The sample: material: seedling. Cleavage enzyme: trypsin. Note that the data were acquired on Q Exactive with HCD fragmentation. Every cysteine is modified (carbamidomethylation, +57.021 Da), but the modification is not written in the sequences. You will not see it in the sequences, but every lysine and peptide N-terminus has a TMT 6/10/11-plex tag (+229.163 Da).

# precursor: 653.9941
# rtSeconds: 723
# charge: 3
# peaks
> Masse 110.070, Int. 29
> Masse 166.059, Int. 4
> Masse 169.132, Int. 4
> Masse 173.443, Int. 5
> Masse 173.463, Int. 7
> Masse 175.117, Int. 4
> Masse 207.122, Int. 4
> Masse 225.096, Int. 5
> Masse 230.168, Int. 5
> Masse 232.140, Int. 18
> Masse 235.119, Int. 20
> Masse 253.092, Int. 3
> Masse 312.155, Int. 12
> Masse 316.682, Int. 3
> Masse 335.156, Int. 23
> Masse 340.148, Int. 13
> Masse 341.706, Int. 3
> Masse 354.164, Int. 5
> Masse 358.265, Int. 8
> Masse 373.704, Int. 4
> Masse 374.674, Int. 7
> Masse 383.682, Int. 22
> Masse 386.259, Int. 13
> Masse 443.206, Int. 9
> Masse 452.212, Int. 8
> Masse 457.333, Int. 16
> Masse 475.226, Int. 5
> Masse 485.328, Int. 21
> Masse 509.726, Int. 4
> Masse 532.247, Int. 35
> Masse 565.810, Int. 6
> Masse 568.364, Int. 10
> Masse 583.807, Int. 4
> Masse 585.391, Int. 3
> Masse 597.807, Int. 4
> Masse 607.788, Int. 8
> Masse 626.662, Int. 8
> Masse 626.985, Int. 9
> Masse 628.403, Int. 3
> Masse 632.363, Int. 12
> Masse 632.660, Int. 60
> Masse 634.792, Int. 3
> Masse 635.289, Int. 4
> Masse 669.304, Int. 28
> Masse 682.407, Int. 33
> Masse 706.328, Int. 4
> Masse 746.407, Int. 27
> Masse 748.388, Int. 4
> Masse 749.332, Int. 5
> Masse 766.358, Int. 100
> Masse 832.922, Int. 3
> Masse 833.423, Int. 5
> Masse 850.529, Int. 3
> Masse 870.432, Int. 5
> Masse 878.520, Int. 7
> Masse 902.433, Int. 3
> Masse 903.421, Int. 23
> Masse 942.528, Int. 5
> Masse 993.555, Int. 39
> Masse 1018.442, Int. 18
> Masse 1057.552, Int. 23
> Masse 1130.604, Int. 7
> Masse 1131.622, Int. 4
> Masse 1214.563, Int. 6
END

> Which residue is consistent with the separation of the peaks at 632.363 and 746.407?
The gap is 114.044, which matches asparagine (N), residue mass 114.043.

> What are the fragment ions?
110.070 = H immonium, 175.117 = y1, 207.122 = int. HP-CO, 225.096 = int. DH-CO, 230.168 = cleaved tag, 232.140 = y2, 235.119 = int. HP, 253.092 = int. DH, 312.155 = int. PVD, 335.156 = y7++, 358.265 = a2, 374.674 = y8-H2O++, 383.682 = y8++, 386.259 = b2, 443.206 = y9-H2O++, 452.212 = y9++, 457.333 = a3, 475.226 = y5, 485.328 = b3, 509.726 = y10++, 532.247 = y6, 568.364 = b4-CH4SO, 597.807 = b9++, 607.788 = y12++, 632.363 = b4, 632.660 = p-CH4SO+++, 669.304 = y7, 682.407 = b5-CH4SO, 746.407 = b5, 749.332 = y8-NH3, 766.358 = y8, 903.421 = y9, 942.528 = b7, 993.555 = b8-CH4SO, 1018.442 = y10, 1057.552 = b8, 1214.563 = y12

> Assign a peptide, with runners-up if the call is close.
GVVM[+15.9949]NPVDHPHGGGEGR (99%)

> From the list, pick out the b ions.
b2, b3, b4, b5, b7, b8 and b9.

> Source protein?
Large ribosomal subunit protein uL2cz/uL2cy (rpl2-A, P56791), residues 220 to 236; number of other genes with the same peptide: 1.

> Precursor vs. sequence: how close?
The m/z calculates to 653.9934, so the error is +1.1 ppm.